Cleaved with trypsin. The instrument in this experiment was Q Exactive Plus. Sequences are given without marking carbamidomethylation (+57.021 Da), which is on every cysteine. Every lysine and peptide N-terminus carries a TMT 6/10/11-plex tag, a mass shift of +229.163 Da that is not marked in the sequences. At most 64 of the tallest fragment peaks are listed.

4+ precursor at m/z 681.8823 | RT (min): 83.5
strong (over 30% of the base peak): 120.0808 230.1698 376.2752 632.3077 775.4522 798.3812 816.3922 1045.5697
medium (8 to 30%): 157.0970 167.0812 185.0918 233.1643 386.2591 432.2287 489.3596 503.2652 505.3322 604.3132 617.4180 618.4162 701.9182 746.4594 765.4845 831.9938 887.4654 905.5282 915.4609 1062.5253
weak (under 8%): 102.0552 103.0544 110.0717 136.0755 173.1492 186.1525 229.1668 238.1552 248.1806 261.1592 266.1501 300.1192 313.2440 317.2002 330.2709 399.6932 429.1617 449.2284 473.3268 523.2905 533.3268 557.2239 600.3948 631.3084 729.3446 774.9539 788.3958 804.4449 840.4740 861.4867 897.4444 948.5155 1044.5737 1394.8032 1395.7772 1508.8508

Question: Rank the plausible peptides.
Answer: SDAEPSVFLFKPSDEQLK, 99%

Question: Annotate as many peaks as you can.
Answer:
376.2752  y1 +K
489.3596  y2 +L
617.4180  y3 +Q
746.4594  y4 +E
861.4867  y5 +D
948.5155  y6 +S
1045.5697  y7 +P
523.2905  y7++
701.9182  y8++ +K
775.4522  y9++ +F
831.9938  y10++ +L
905.5282  y11++ +F
317.2002  b1 +S
432.2287  b2 +D
503.2652  b3 +A
632.3077  b4 +E
816.3922  b6 +PS
915.4609  b7 +V
1062.5253  b8 +F
840.4740  b11++ +LFK
600.3948  y3-NH3
798.3812  b6-H2O
897.4444  b7-H2O
604.3132  a4
788.3958  a6
887.4654  a7
157.0970  int. PS-CO
167.0812  int. PS-H2O
185.0918  int. PS
233.1643  int. FL-CO
261.1592  int. FL
300.1192  int. PSD
429.1617  int. PSDE
505.3322  int. FK
618.4162  int. LFK
765.4845  int. FLFK
102.0552  imm E
120.0808  imm F
230.1698  whole tag

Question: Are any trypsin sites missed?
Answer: It has none.